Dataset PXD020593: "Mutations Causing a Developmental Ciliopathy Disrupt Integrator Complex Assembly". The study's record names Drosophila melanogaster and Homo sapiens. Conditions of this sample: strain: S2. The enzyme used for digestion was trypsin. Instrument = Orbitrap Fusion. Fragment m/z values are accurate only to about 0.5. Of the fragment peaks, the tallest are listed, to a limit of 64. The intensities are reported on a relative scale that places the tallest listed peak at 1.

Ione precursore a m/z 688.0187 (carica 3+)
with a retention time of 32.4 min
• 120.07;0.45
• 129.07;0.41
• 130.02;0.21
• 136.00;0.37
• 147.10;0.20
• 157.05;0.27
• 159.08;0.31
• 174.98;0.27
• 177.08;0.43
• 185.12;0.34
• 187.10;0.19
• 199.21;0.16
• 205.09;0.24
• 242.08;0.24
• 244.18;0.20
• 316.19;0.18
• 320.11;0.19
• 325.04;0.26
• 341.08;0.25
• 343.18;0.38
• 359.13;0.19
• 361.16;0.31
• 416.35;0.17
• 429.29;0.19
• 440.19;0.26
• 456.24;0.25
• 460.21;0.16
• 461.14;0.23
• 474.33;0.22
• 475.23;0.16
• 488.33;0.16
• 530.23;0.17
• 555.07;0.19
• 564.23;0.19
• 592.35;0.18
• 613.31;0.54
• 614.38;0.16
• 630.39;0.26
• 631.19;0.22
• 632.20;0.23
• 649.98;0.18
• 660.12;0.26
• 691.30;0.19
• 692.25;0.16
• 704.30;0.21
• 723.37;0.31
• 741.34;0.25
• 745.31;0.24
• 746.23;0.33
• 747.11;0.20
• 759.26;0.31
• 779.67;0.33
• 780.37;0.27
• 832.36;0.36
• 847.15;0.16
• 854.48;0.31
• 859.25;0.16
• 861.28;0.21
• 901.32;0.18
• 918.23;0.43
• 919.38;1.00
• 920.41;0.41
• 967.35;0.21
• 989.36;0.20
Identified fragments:
918.23,y9
185.12,b2
746.23,y7
157.05,a2 or y1-H2O
174.98,y1
861.28,y8
989.36,y10
747.11,y7 iso1
429.29,b4
592.35,b12-H2O++
901.32,y9-NH3
316.19,b3 or y6++
530.23,y5 or b5
859.25,b8
Candidate: ALMLTDLTTLAGDDTAANVR
Chance of being right: 0.99
Competing matches: none
Mods: none; Explained intensity: 20%; From protein: deoxyribose-phosphate aldolase (Dera, Q7K209)